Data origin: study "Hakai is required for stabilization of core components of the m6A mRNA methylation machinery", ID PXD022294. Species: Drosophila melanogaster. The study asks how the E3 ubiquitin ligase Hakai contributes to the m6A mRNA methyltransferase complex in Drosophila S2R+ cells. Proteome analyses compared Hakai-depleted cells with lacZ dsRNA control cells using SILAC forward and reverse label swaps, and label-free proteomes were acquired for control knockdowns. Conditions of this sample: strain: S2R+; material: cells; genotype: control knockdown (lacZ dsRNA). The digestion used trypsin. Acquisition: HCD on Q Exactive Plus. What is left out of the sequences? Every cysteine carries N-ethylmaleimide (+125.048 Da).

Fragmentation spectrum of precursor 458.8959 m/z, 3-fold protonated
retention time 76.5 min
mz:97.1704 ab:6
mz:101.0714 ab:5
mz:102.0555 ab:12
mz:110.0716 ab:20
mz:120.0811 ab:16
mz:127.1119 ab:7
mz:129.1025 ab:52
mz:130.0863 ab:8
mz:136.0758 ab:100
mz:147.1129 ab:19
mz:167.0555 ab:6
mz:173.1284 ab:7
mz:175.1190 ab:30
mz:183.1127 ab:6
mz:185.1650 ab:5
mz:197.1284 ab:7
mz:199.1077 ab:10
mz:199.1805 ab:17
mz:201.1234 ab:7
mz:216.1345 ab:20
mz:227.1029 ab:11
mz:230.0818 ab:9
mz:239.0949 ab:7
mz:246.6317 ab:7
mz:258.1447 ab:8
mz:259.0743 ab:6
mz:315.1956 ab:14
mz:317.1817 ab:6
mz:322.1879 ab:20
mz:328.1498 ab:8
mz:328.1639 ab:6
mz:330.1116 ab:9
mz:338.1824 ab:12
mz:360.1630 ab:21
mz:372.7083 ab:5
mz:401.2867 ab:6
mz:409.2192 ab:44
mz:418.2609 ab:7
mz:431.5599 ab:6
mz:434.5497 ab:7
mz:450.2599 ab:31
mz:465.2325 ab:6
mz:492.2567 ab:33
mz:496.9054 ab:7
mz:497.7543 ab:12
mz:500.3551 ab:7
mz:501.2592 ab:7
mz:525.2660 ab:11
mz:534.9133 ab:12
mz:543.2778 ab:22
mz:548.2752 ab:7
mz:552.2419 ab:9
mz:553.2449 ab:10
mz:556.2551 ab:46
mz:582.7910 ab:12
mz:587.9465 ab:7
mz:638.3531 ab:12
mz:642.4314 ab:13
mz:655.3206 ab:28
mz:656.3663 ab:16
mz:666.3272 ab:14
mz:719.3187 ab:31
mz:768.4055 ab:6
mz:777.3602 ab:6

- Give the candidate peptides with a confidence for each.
  * SKTPEIYM(ox)AYR: 99%

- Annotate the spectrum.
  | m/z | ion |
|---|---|
| 175.1190 | y(1) |
| 338.1824 | y(2) |
| 409.2192 | y(3) |
| 556.2551 | y(4) |
| 719.3187 | y(5) |
| 360.1630 | y(5)(2+) |
| 216.1345 | b(2) |
| 317.1817 | b(3) |
| 543.2778 | b(5) |
| 656.3663 | b(6) |
| 492.2567 | y(4)-64 |
| 655.3206 | y(5)-64 |
| 328.1639 | y(5)-64(2+) |
| 768.4055 | y(6)-64 |
| 199.1077 | b(2)-17 |
| 525.2660 | b(5)-18 |
| 638.3531 | b(6)-18 |
| 227.1029 | internal PE |
| 328.1498 | internal TPE |
| 102.0555 | immonium E |
| 136.0758 | immonium Y |

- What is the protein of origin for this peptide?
  Brahma associated protein 155 kDa (mor, Q9VF03), residues 482 to 492.

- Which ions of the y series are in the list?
  y1, y2, y3, y4 and y5.

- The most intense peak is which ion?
  The ion immonium Y gives the peak at m/z 136.0758; it corresponds to the immonium ion of tyrosine.

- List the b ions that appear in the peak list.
  b2, b3, b5 and b6.